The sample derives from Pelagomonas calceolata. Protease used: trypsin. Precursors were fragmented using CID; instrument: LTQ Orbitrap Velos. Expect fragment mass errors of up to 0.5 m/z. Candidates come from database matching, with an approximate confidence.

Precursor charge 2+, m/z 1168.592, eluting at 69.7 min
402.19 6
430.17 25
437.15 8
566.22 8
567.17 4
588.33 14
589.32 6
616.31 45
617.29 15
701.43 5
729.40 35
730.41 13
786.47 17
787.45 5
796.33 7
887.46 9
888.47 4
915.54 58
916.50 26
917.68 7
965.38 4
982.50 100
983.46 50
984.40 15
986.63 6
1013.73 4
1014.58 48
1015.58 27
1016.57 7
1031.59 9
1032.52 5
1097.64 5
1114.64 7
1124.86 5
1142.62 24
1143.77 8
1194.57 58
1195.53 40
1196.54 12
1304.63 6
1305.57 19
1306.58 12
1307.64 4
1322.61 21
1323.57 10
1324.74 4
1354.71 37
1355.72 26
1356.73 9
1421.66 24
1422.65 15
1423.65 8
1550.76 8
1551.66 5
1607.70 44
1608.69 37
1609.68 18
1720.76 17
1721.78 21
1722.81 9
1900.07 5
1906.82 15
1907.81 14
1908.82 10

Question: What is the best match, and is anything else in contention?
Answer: (+229.16)-SLWLGEVQPDWTEEYVR - confident, 99%

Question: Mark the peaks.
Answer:
402.19: a2
430.17: b2
437.15: y3
566.22: y4
588.33: a3
616.31: b3
617.29: b3+i
701.43: a4
729.40: b4
730.41: b4+i
786.47: b5
787.45: b5+i
796.33: y6
887.46: a6
915.54: b6
916.50: b6+i
965.38: y7-NH3
982.50: y7
983.46: y7+i
986.63: a7
1014.58: b7
1015.58: b7+i
1097.64: y8
1114.64: a8
1142.62: b8
1143.77: b8+i
1194.57: y9
1195.53: y9+i
1304.63: y10-H2O
1305.57: y10-NH3
1306.58: y10-NH3+i
1322.61: y10
1323.57: y10+i
1354.71: b10
1355.72: b10+i
1421.66: y11
1422.65: y11+i
1550.76: y12
1551.66: y12+i
1607.70: y13
1608.69: y13+i
1720.76: y14
1721.78: y14+i
1900.07: b14
1906.82: y15
1907.81: y15+i

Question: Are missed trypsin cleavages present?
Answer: There are none.

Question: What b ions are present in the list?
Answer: b2, b3, b4, b5, b6, b7, b8, b10 and b14.